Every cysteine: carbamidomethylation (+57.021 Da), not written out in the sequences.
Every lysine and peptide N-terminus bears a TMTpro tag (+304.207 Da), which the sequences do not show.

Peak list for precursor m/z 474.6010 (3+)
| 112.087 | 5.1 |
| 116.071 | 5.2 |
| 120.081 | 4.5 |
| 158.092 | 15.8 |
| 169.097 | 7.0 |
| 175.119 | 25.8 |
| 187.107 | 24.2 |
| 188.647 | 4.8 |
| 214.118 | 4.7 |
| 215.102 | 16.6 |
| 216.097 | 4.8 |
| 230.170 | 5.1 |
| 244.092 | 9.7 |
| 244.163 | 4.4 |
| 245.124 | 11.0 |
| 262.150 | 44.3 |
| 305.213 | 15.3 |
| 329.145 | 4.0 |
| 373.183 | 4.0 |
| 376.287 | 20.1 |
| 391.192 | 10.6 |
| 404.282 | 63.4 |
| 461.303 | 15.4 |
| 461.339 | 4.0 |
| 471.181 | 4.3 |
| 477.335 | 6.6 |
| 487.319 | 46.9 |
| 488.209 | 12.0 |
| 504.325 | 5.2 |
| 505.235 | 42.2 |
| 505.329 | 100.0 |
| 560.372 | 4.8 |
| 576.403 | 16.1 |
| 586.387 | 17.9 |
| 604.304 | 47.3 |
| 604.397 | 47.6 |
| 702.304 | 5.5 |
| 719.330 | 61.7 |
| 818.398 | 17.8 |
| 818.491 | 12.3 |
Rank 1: VTVVDVNESR
Certainty: 99%
Precursor mass error: -2.4 ppm | Share of listed intensity explained: 92% | Backbone bonds with an ion: 9 of 9 | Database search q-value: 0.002 | Source protein: UDP-glucose 6-dehydrogenase (UGDH, O60701) | Location: 32-41 | Species: Homo sapiens
Peak identities:
- R-NH3 immonium, 112.087
- y(1)-NH3, 158.092
- y(1), 175.119
- internal VD-CO, 187.107
- internal VN, 214.118
- internal VD, 215.102
- internal NE-CO, 216.097
- internal NE, 244.092
- y(2)-NH3, 245.124
- y(2), 262.150
- intact tag, 305.213
- internal DVN, 329.145
- y(3)-H2O, 373.183
- a(1), 376.287
- y(3), 391.192
- b(1), 404.282
- a(2), 477.335
- b(2)-H2O, 487.319
- y(4)-NH3, 488.209
- y(4), 505.235
- b(2), 505.329
- a(3), 576.403
- b(3)-H2O, 586.387
- y(5), 604.304
- b(3), 604.397
- y(6)-NH3, 702.304
- y(6), 719.330
- y(7), 818.398
- b(5), 818.491

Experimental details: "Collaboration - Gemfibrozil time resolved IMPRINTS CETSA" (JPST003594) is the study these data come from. The sample was prepared from Homo sapiens. PC3 cells treated with gemfibrozil or DMSO, heat-challenged at several temperatures, soluble proteins digested, TMT16 labelled and pooled per temperature, fractionated offline, analysed on a Q Exactive. The sample: strain: PC3; fraction: 5. The peptides result from digestion with trypsin. Mass spectrometer Q Exactive, fragmentation HCD.